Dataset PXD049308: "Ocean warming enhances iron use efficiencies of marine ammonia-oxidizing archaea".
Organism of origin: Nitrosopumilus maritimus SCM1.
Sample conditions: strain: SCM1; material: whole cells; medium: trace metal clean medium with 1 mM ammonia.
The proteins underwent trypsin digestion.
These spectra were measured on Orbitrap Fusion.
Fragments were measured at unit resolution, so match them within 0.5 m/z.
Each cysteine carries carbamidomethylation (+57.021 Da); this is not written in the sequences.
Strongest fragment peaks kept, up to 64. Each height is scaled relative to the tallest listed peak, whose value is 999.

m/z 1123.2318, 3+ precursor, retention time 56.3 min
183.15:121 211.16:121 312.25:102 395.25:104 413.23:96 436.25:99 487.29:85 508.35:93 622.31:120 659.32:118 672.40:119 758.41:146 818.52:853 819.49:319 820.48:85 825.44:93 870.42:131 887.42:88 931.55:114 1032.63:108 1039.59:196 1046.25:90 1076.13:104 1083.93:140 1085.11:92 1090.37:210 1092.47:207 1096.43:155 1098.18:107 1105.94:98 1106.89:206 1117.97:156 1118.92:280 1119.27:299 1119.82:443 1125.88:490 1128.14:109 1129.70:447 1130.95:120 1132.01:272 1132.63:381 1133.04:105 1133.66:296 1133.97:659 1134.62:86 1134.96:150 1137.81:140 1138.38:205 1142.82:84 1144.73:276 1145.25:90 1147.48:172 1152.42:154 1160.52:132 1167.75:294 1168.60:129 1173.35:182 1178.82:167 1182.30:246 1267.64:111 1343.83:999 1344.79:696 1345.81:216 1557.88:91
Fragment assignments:
mz,ion
436.25,y4
622.31,y6 +SV
818.52,y8 +PV
931.55,y9 +I
1032.63,y10 +T
1133.97,y11 +T
1343.83,y13 +PI
672.40,y13++
1557.88,y15 +DV
487.29,b3 +WNW
887.42,b7
1267.64,b11
870.42,b7-NH3
819.49,y8 iso1
1344.79,y13 iso1
Sequences that fit:
* WNWVDDAPALVEGEEVDVPITTIPVSVTMGK (90%)
Modifications: none
Calculated mass: 3366.6694 Da
Share of listed intensity explained: 34%
Backbone bonds with an ion: 11 of 30
Protein: Exosome complex component Rrp42 (rrp42, A9A5D0)
Species: Nitrosopumilus maritimus
Residues the ladder does not order: W1-W3, V4-A7, P8-V11, E12-V16, D17-V18, P19-I20, P24-V25, S26-V27, T28-K31